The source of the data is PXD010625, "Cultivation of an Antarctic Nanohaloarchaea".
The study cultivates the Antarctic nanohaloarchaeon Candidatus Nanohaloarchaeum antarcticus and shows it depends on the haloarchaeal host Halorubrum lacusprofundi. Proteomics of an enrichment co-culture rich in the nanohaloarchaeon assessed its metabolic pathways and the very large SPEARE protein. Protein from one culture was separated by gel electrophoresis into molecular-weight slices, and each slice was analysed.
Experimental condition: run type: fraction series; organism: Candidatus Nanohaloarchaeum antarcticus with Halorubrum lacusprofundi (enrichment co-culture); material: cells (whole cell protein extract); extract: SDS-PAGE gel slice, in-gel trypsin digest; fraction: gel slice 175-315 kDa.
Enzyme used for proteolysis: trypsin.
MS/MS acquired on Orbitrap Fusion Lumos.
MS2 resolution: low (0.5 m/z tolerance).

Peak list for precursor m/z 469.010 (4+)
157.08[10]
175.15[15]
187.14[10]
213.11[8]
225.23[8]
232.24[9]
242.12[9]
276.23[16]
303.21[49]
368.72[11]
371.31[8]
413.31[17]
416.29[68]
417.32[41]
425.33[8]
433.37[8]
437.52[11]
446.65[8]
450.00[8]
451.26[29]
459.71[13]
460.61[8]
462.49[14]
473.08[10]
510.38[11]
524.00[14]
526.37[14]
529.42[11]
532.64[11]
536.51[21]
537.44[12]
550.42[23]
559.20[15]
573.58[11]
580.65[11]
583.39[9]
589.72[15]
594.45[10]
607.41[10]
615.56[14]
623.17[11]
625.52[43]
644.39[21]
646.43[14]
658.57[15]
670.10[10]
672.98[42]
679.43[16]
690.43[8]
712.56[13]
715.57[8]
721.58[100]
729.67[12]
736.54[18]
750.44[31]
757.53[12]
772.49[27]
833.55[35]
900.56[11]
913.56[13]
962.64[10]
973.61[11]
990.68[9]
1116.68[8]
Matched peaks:
* 175.15 = y1 +R
* 232.24 = y2 +G
* 303.21 = y3 +A
* 416.29 = y4 +L
* 529.42 = y5 +L
* 658.57 = y6 +E
* 772.49 = y7 +N
* 900.56 = y8 +K
* 451.26 = y8++
* 1116.68 = y10 +SE
* 615.56 = y11++ +I
* 721.58 = y13++ +PD
* 644.39 = b6
* 757.53 = b7 +I
* 973.61 = b9 +SE
* 729.67 = b13++
* 276.23 = a3
* 157.08 = b2 or y1-H2O
* 672.98 = y12++ or b12++
Match: GVFKPDISEKNELLAGR
Reliability: 0.99
Monoisotopic mass: 1872.0105 Da; Intensity explained: 43%; Bonds covered: 11 of 16; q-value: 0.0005; Stretches of unproven order: G1-K4, P5-D6, S8-E9